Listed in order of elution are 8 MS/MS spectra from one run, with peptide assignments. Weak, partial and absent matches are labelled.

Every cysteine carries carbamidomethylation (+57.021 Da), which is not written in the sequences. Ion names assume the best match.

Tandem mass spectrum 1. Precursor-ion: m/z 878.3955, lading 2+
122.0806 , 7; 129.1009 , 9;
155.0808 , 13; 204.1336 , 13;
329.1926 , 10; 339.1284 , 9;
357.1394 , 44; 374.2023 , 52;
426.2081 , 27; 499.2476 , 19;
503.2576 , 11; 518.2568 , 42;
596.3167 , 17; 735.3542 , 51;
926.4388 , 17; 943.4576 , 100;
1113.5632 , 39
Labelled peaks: 204.1336 (y2); 374.2023 (y4); 518.2568 (y6); 943.4576 (y10); 1113.5632 (y12); 735.3542 (y16²⁺); 129.1009 (y1-H2O); 926.4388 (y10-NH3); 155.0808 (int PG); 357.1394 (int PGSD); 426.2081 (int PGRD)
Interpretation: DGNPGSDGLPGRDGSP[+15.9949]GGK
Probability correct: 40%

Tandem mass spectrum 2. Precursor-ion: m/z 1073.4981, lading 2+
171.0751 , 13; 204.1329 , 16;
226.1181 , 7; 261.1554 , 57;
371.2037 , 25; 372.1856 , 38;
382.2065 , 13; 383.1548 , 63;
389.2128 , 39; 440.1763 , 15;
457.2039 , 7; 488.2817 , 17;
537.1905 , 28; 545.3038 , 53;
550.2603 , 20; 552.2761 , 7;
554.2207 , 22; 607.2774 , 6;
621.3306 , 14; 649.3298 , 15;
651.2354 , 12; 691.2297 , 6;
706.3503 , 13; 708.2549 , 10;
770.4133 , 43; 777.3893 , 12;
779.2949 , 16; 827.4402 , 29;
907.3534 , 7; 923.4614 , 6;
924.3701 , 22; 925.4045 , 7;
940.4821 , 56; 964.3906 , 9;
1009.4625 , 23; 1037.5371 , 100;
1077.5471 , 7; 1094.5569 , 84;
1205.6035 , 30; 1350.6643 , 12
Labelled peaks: 204.1329 (y2); 261.1554 (y3); 389.2128 (y4); 488.2817 (y5); 545.3038 (y6); 770.4133 (y8); 827.4402 (y9); 940.4821 (y10); 1037.5371 (y11); 1094.5569 (y12); 1350.6643 (y15); 1009.4625 (y22²⁺); 924.3701 (b11); 371.2037 (y4-H2O); 372.1856 (y4-NH3); 923.4614 (y10-NH3); 779.2949 (b9-NH3); 907.3534 (b11-NH3); 171.0751 (int P[+15.9949]G); 226.1181 (int PQ); 382.2065 (int PQGV); 383.1548 (int P[+15.9949]GPD); 440.1763 (int P[+15.9949]GPDG); 550.2603 (int PP[+15.9949]GPQG); 552.2761 (int P[+15.9949]GPQGV); 554.2207 (int P[+15.9949]GPDGN)
Interpretation: GAP[+15.9949]GPDGNNGAQGPP[+15.9949]GPQGVQGGK
Probability correct: 60%
Alternatives: GAPGP[+15.9949]DGNNGAQGPP[+15.9949]GPQGVQGGK, probability 15%
These differ only in where the modification sits.

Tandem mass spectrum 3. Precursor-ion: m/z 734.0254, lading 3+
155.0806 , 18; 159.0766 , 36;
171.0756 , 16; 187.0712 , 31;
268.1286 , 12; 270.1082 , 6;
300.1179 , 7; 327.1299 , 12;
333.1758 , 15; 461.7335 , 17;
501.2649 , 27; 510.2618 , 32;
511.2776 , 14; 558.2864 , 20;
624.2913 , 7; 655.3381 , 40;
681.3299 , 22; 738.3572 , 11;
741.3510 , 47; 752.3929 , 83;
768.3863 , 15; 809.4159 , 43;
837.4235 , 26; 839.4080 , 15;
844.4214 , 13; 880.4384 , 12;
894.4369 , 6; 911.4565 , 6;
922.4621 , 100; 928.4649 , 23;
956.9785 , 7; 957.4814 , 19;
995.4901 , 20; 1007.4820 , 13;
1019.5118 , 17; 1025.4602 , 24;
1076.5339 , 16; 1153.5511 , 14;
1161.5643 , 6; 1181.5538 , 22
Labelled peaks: 333.1758 (y3); 501.2649 (y5); 558.2864 (y6); 655.3381 (y7); 752.3929 (y8); 809.4159 (y9); 922.4621 (y10); 461.7335 (y10²⁺); 1019.5118 (y11); 510.2618 (y11²⁺); 1076.5339 (y12); 681.3299 (y15²⁺); 844.4214 (y18²⁺); 928.4649 (y20²⁺); 956.9785 (y21²⁺); 187.0712 (b2); 1025.4602 (b11); 1181.5538 (b13); 270.1082 (b3-H2O); 327.1299 (b4-H2O); 159.0766 (a2); 1153.5511 (a13); 155.0806 (int GP); 171.0756 (int P[+15.9949]G); 268.1286 (int GPP[+15.9949]); 300.1179 (int P[+15.9949]GE)
Interpretation: GETGPAGRP[+15.9949]GEVGPP[+15.9949]GPPGPAGEK
Probability correct: 65%

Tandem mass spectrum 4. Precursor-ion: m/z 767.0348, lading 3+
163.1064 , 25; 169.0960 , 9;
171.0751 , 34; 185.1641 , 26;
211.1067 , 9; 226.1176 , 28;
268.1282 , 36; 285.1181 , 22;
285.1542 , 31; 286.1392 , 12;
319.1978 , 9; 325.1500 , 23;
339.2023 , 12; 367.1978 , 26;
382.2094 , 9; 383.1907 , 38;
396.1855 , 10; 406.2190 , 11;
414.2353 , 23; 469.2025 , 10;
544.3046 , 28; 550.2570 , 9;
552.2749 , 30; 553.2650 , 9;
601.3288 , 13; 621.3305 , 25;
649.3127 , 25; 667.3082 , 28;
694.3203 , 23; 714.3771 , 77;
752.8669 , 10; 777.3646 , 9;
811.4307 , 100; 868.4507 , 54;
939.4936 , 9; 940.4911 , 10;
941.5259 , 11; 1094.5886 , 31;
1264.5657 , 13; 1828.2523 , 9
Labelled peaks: nothing assigned
Interpretation: unknown

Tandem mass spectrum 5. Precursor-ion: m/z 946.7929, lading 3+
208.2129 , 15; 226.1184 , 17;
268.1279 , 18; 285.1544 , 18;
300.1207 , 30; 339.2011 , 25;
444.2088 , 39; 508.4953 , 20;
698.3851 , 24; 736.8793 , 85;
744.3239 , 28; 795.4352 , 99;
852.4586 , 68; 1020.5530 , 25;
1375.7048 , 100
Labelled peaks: 698.3851 (y7); 795.4352 (y8); 852.4586 (y9); 1020.5530 (y11); 1375.7048 (y16); 736.8793 (y17²⁺); 226.1184 (int PQ); 268.1279 (int GPP[+15.9949]); 285.1544 (int QGV); 300.1207 (int P[+15.9949]GE); 444.2088 (int EKGE)
Interpretation: GAP[+15.9949]GEKGEGGP[+15.9949]P[+15.9949]GVAGPPGGSGPAGPP[+15.9949]GPQGVK
Probability correct: 25%
Alternatives: GAP[+15.9949]GEKGEGGPP[+15.9949]GVAGPP[+15.9949]GGSGPAGPP[+15.9949]GPQGVK, probability 5%
These differ only in where the modification sits.

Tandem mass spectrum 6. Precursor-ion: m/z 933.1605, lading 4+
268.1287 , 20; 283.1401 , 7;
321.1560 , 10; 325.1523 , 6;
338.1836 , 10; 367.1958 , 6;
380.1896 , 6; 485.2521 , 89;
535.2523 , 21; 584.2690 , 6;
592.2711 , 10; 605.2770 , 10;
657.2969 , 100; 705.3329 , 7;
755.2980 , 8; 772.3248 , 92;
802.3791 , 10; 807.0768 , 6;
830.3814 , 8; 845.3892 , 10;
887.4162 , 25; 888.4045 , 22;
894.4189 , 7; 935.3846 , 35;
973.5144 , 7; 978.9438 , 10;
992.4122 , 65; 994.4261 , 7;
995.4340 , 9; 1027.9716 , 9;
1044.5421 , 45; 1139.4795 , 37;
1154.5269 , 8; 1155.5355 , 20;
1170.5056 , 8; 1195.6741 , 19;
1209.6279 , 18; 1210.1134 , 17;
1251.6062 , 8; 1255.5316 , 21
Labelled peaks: 338.1836 (y2); 485.2521 (y3); 657.2969 (y5); 772.3248 (y6); 935.3846 (y7); 992.4122 (y8); 1139.4795 (y9); 283.1401 (b3); 605.2770 (b6); 830.3814 (b9); 887.4162 (b10); 1154.5269 (b13); 1251.6062 (b14); 1027.9716 (b23²⁺); 321.1560 (y2-NH3); 755.2980 (y6-NH3); 268.1287 (int GPP[+15.9949]); 325.1523 (int GPP[+15.9949]G); 535.2523 (int PP[+15.9949]GPP[+15.9949]G)
Interpretation: GPQGHQGPAGPP[+15.9949]GPP[+15.9949]GP[+15.9949]P[+15.9949]GPPGVSGGGYDFGYDGDFYR
Probability correct: 15%
Alternatives: GPQGHQGPAGP[+15.9949]PGPP[+15.9949]GPP[+15.9949]GPP[+15.9949]GVSGGGYDFGYDGDFYR, probability 15%
These differ only in where the modification sits.

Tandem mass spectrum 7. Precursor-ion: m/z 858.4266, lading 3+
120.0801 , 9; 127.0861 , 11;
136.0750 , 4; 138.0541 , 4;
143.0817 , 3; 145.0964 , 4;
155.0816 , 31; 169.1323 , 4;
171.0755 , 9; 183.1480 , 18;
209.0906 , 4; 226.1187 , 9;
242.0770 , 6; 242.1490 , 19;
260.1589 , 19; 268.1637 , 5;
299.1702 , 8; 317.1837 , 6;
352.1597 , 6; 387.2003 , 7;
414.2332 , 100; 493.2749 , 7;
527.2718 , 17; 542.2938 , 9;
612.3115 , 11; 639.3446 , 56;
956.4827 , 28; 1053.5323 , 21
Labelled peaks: 260.1589 (y2); 317.1837 (y3); 414.2332 (y4); 542.2938 (y6); 639.3446 (y7); 956.4827 (y10); 1053.5323 (y11); 527.2718 (y11²⁺); 242.1490 (y2-H2O); 299.1702 (y3-H2O); 242.0770 (b3-H2O); 127.0861 (int GP-CO); 143.0817 (int P[+15.9949]G-CO); 155.0816 (int GP); 171.0755 (int P[+15.9949]G); 226.1187 (int GPA); 268.1637 (int GPI); 493.2749 (int PAGPIG); 120.0801 (immonium F)
Interpretation: GSDGSVGPVGPAGPIGSAGPP[+15.9949]GFPGAPGP[+15.9949]K
Probability correct: 35%

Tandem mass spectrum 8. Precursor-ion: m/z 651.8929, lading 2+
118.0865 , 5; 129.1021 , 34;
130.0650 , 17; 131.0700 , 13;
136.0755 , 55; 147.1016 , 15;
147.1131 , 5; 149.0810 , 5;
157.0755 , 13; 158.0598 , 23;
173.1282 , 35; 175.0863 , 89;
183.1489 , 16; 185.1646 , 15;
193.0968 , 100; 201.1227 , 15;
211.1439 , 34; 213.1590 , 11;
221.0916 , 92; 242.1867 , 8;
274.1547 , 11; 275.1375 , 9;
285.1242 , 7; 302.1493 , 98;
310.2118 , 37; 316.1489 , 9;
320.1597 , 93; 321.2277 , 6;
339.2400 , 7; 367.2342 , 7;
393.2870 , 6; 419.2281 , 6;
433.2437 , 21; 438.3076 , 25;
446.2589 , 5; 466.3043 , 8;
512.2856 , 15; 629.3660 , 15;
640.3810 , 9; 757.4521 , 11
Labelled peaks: 118.0865 (y1); 419.2281 (y3); 629.3660 (y5); 757.4521 (y6); 221.0916 (b2); 320.1597 (b3); 433.2437 (b4); 302.1493 (b3-H2O); 193.0968 (a2); 183.1489 (int PL-CO); 185.1646 (int VI-CO); 211.1439 (int PL); 213.1590 (int VI); 242.1867 (int IK); 310.2118 (int PLV); 339.2400 (int IKP); 438.3076 (int KPLV); 512.2856 (int PLVW[+15.9949]); 136.0755 (immonium Y)
Interpretation: GYVIIKPLVW[+15.9949]V
Probability correct: 70%

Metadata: This sample is of Homo sapiens origin. Sample conditions: material: skin, forearm (sun-exposed); extract: insoluble ECM fraction (CNBr digest). The proteins underwent trypsin digestion. The mass spectrometer used for acquisition was LTQ Orbitrap Velos.